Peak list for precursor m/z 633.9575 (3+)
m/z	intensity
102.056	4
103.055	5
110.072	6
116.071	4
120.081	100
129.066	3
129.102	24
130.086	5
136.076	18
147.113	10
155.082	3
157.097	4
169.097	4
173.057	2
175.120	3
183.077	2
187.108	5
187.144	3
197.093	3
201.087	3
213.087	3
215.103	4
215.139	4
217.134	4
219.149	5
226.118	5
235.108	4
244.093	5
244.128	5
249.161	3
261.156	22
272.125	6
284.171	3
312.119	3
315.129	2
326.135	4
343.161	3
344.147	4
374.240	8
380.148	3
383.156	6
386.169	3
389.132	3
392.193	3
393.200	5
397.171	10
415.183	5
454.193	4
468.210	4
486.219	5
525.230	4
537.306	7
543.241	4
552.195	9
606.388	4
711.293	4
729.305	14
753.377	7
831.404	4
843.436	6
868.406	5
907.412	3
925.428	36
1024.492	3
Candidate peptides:
1. EAE[+14.0157]AAGADFVGDTDYINK	45%
2. E[+14.0157]AEAAGADFVGDTDYINK	45%
Same sequence; the site is what is uncertain.
Taxon: Bacillus subtilis; Observed mass: 1898.851 Da
Fragment ions (best match): a1 = 102.056, Imm-F = 120.081, AG internal = 129.066, y1-18 = 129.102, y1-17 = 130.086, Imm-Y = 136.076, y1 = 147.113, VG internal = 157.097, GD internal = 173.057, b2-18 = 183.077, AE[+14.0157]-28 internal = 187.108, AE[+14.0157]-18 internal = 197.093, b2 = 201.087, AE[+14.0157] internal = 215.103, GAD internal = 244.093, y2-17 = 244.128, y2 = 261.156, VGD internal = 272.125, AGAD internal = 315.129, b3-18 = 326.135, E[+14.0157]AAG internal = 343.161, b3 = 344.147, y3 = 374.240, TDY internal = 380.148, GDTD internal = 389.132, b4-18 = 397.171, b4 = 415.183, b5-18 = 468.210, b5 = 486.219, b6-18 = 525.230, y4 = 537.306, b6 = 543.241, b8-18 = 711.293, b8 = 729.305, y6 = 753.377, y7 = 868.406, y8-18 = 907.412, y8 = 925.428, y9 = 1024.492

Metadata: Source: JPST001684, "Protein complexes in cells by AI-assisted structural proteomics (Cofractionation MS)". Species sampled: Bacillus subtilis subsp. subtilis str. 168. Sample details: strain: 168. The proteins had been digested by trypsin. Instrument used: Q Exactive.